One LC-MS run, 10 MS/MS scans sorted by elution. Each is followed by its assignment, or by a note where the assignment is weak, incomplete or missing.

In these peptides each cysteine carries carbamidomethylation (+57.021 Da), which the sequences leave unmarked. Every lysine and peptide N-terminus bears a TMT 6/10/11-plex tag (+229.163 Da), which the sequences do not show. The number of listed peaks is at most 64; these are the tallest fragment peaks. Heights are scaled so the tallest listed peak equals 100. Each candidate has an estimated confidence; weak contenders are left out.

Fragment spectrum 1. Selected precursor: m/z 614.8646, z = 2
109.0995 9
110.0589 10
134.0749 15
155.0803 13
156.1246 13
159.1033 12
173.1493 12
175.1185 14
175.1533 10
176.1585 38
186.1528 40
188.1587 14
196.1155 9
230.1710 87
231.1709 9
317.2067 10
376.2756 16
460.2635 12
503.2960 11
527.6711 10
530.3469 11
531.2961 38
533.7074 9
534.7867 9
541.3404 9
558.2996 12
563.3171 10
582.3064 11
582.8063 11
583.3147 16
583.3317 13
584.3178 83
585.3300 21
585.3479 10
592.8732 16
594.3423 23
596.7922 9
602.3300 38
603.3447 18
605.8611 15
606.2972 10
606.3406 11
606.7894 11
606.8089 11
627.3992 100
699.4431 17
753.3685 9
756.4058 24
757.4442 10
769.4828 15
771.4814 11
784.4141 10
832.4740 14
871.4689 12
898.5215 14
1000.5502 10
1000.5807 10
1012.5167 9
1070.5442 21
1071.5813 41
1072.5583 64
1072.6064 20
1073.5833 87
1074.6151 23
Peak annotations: 376.2756 -> y1; 530.3469 -> y3; 627.3992 -> y4; 769.4828 -> y6; 898.5215 -> y7; 460.2635 -> b2; 531.2961 -> b3; 602.3300 -> b4; 756.4058 -> b6; 584.3178 -> b4-H2O; 503.2960 -> a3; 605.8611 -> precursor-H2O++; 230.1710 -> intact tag
Putative peptide: TEAAPGPK (confidence 99%)
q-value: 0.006 | Measured neutral mass: 1227.715 Da

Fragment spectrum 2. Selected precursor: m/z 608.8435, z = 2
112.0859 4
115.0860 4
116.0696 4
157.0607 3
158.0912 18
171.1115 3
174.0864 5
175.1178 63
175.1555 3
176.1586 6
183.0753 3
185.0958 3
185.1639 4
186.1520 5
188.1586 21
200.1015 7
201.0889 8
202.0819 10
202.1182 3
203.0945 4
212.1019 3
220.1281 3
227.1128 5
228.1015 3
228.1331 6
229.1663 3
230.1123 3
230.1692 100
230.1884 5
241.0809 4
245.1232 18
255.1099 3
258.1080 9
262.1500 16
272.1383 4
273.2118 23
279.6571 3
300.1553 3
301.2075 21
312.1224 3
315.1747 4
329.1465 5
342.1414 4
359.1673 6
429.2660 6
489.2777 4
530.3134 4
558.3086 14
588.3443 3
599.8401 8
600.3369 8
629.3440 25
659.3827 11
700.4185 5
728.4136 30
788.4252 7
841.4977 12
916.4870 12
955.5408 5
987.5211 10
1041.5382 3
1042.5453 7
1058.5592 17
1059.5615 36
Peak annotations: 175.1178 -> y1; 262.1500 -> y2; 489.2777 -> y4; 588.3443 -> y5; 659.3827 -> y6; 788.4252 -> y7; 916.4870 -> y8; 301.2075 -> b1; 429.2660 -> b2; 558.3086 -> b3; 629.3440 -> b4; 728.4136 -> b5; 841.4977 -> b6; 955.5408 -> b7; 158.0912 -> y1-NH3; 245.1232 -> y2-NH3; 359.1673 -> y3-NH3; 273.2118 -> a1; 530.3134 -> a3; 700.4185 -> a5; 599.8401 -> precursor-H2O++; 600.3369 -> precursor-NH3++; 171.1115 -> int. AV; 174.0864 -> int. NS-CO; 183.0753 -> int. EA-H2O; 201.0889 -> int. EA; 202.0819 -> int. NS; 228.1331 -> int. IN; 230.1123 -> int. QE-CO; 258.1080 -> int. QE; 300.1553 -> int. EAV; 329.1465 -> int. QEA; 112.0859 -> immonium R-NH3; 230.1692 -> intact tag
Putative peptide: AQEAVINSR (confidence 99%)
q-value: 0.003 | Measured neutral mass: 1215.672 Da

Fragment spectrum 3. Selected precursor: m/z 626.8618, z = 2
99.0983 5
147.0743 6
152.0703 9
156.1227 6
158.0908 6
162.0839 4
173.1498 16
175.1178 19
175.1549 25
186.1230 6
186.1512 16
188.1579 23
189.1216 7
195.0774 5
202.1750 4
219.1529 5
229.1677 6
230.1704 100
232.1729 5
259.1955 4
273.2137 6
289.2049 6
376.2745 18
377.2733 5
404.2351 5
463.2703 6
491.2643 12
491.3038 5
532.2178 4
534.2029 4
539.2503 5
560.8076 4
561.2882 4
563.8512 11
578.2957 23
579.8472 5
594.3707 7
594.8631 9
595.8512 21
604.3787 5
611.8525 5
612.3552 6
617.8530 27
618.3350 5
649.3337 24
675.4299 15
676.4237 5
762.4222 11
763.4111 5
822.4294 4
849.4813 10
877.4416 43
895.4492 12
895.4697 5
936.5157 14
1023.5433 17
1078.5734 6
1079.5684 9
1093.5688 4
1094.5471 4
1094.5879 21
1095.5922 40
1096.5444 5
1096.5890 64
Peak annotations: 376.2745 -> y1; 491.3038 -> y2; 604.3787 -> y3; 675.4299 -> y4; 849.4813 -> y6; 936.5157 -> y7; 404.2351 -> b2; 491.2643 -> b3; 578.2957 -> b4; 649.3337 -> b5; 762.4222 -> b6; 877.4416 -> b7; 289.2049 -> a1; 463.2703 -> a3; 617.8530 -> precursor-H2O++; 230.1704 -> intact tag
Putative peptide: SSSSAIDK (confidence 99%)
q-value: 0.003 | Measured neutral mass: 1251.709 Da

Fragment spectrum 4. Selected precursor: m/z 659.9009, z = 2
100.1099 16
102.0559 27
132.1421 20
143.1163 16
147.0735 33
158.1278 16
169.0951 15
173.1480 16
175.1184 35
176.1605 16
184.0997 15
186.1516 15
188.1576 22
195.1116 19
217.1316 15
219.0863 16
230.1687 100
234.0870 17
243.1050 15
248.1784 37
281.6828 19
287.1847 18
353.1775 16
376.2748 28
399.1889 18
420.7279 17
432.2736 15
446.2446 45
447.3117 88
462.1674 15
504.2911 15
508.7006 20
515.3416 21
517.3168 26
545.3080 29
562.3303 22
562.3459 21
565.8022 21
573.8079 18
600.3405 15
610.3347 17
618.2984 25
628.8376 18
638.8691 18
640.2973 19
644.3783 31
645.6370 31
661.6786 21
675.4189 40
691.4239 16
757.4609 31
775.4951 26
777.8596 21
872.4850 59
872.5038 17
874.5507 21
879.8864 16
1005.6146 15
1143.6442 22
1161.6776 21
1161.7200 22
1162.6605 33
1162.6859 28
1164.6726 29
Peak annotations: 376.2748 -> y1; 447.3117 -> y2; 562.3459 -> y3; 675.4189 -> y4; 446.2446 -> b2; 545.3080 -> b3; 644.3783 -> b4; 757.4609 -> b5; 872.4850 -> b6; 517.3168 -> a3; 102.0559 -> immonium E; 230.1687 -> intact tag
Putative peptide: SEVVLDAK (confidence 99%)
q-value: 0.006 | Measured neutral mass: 1317.787 Da

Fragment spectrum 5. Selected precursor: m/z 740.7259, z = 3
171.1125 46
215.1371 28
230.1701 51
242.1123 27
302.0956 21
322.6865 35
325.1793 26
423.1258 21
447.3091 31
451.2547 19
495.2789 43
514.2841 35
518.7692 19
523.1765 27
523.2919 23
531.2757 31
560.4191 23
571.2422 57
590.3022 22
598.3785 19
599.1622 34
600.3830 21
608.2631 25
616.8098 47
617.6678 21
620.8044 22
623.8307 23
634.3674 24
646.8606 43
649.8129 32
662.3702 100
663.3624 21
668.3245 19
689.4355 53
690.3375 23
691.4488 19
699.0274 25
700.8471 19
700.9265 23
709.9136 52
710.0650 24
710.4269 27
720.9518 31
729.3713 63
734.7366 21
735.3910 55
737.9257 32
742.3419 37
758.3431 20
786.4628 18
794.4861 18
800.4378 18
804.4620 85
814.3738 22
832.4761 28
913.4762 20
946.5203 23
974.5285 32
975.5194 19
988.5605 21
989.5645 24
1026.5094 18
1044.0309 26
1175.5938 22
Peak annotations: 447.3091 -> y2; 689.4355 -> y4; 804.4620 -> y5; 988.5605 -> y7; 523.2919 -> y8++; 623.8307 -> y10++; 662.3702 -> b4; 974.5285 -> b7; 1175.5938 -> b9; 786.4628 -> y5-H2O; 514.2841 -> y8-H2O++; 598.3785 -> b4-CH4SO; 946.5203 -> a7; 242.1123 -> int. GPS; 230.1701 -> intact tag; 989.5645 -> y7 M+1
Putative peptide: IM(ox)TAPTNSNGPSDELKA (confidence 45%)
Measured neutral mass: 2219.156 Da

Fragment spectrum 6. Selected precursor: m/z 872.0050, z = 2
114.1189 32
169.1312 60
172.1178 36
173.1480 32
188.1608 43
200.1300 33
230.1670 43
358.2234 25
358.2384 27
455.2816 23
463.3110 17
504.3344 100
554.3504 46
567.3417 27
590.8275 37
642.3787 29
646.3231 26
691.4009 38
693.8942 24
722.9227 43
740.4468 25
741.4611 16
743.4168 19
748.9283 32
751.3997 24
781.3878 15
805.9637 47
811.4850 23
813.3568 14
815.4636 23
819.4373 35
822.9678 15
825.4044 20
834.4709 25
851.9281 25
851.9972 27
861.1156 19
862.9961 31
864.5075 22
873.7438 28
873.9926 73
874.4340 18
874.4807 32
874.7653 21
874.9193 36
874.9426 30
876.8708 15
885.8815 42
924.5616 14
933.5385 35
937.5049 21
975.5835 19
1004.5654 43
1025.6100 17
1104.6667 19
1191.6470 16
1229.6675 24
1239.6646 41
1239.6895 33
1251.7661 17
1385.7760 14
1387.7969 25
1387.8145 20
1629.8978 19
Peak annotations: 504.3344 -> y2; 819.4373 -> y5; 1385.7760 -> y11; 358.2234 -> b1; 455.2816 -> b2; 554.3504 -> b3; 740.4468 -> b5; 811.4850 -> b6; 924.5616 -> b7; 1239.6895 -> b10; 862.9961 -> precursor-H2O++; 230.1670 -> intact tag
Putative peptide: QPVSVAIEADQK (confidence 99%)
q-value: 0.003 | Measured neutral mass: 1741.995 Da

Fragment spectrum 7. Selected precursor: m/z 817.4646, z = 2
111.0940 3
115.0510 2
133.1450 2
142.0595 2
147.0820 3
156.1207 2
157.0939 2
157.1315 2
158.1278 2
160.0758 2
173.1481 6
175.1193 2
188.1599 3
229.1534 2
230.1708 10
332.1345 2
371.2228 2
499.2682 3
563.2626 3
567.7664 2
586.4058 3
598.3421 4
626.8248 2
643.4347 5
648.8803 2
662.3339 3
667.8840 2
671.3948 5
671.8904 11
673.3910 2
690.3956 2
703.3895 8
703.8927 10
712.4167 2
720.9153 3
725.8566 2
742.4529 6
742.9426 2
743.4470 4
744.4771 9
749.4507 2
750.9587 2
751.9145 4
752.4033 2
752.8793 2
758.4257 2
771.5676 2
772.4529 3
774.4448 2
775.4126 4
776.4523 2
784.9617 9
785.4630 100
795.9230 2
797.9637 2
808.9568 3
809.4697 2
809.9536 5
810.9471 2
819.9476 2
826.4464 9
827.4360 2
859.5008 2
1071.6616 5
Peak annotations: 229.1534 -> y2; 586.4058 -> y3; 643.4347 -> y4; 744.4771 -> y5; 859.5008 -> y6; 1071.6616 -> y8; 563.2626 -> b3; 662.3339 -> b4; 775.4126 -> b5; 703.3895 -> b9++; 751.9145 -> b10++; 499.2682 -> b3-CH4SO; 826.4464 -> b6-CH4SO; 785.4630 -> precursor-CH4SO++; 808.9568 -> precursor-NH3++; 230.1708 -> intact tag; 703.8927 -> b9++ M+1
Putative peptide: GM(ox)EVIDTGKPL (confidence 99%)
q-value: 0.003 | Measured neutral mass: 1632.915 Da

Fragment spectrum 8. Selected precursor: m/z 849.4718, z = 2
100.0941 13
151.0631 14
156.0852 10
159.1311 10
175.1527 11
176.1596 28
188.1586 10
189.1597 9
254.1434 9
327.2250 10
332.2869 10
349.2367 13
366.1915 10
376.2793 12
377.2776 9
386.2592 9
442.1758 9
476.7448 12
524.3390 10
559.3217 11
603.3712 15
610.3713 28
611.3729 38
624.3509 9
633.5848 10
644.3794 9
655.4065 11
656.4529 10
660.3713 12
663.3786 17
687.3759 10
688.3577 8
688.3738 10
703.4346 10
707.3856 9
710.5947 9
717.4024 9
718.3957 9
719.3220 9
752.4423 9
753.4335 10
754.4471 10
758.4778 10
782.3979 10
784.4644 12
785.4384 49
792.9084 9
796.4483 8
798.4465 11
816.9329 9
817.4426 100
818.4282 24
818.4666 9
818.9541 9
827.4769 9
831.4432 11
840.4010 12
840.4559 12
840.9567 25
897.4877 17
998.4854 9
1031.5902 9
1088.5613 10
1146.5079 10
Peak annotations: 376.2793 -> y1; 610.3713 -> y3; 796.4483 -> y5; 897.4877 -> y6; 559.3217 -> b3; 688.3738 -> b4; 1088.5613 -> b8; 707.3856 -> y4-H2O; 840.4559 -> precursor-H2O++; 840.9567 -> precursor-NH3++
Putative peptide: TVEELTADSFK (confidence 75%)
Measured neutral mass: 1696.929 Da

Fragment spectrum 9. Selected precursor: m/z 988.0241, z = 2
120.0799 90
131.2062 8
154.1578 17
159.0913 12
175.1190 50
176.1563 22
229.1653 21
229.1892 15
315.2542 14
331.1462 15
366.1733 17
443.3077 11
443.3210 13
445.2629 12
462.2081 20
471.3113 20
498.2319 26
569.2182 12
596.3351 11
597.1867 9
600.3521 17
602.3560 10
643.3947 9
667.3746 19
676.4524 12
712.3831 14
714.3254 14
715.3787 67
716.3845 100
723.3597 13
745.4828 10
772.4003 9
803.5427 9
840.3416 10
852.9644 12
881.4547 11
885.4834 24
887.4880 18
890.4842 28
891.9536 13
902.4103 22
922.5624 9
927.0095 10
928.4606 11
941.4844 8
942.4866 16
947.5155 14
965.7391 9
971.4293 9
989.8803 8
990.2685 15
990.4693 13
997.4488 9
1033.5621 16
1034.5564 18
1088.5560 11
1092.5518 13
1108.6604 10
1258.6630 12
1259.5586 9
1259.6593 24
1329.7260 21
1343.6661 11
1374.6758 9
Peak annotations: 175.1190 -> y1; 471.3113 -> b2; 600.3521 -> b3; 715.3787 -> b4; 772.4003 -> b5; 885.4834 -> b6; 1329.7260 -> b10; 498.2319 -> y4-NH3; 315.2542 -> a1; 120.0799 -> immonium F; 716.3845 -> b4 M+1
Putative peptide: LQEDGLFPLSQNPER at M+3 (confidence 99%)
Measured neutral mass: 1974.034 Da (M+3 peak)

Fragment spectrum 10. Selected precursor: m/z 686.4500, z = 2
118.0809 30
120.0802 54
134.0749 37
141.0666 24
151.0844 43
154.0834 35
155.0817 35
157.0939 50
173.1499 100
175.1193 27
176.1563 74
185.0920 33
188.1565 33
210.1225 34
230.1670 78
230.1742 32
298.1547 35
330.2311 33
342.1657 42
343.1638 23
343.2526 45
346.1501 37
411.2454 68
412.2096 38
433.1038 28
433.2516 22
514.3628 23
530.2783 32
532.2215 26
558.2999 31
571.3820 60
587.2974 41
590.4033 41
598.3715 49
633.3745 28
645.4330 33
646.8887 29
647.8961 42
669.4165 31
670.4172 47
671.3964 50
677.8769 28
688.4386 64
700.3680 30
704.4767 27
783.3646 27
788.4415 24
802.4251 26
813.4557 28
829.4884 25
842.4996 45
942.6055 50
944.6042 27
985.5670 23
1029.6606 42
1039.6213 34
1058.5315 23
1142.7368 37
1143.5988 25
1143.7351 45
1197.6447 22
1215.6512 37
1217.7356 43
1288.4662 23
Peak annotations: 590.4033 -> y3; 942.6055 -> y7; 1029.6606 -> y8; 343.2526 -> b1; 598.3715 -> b4; 669.4165 -> b5; 230.1670 -> intact tag
Putative peptide: LSPAALLTK (confidence 60%)
Measured neutral mass: 1370.885 Da

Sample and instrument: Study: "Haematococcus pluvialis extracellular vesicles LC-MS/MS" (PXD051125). The study profiles the proteins of extracellular vesicles isolated from the culture medium of the microalga Haematococcus pluvialis at three growth stages (green vegetative motile, green nonmotile, red nonmotile cyst), grown under high light and sodium acetate stress. Two biological replicates per stage were TMT-labelled, pooled, and fractionated by HPLC before LC-MS/MS. Sample conditions: organism: Haematococcus pluvialis; material: extracellular vesicles from culture medium; treatment: high light (350 µmol/m2/s) and sodium acetate (45 mM) stress; extract: exosome protein extraction kit, tryptic peptides; method: TMT labelling, HPLC fractionation, LC-MS/MS. Proteolysis: trypsin.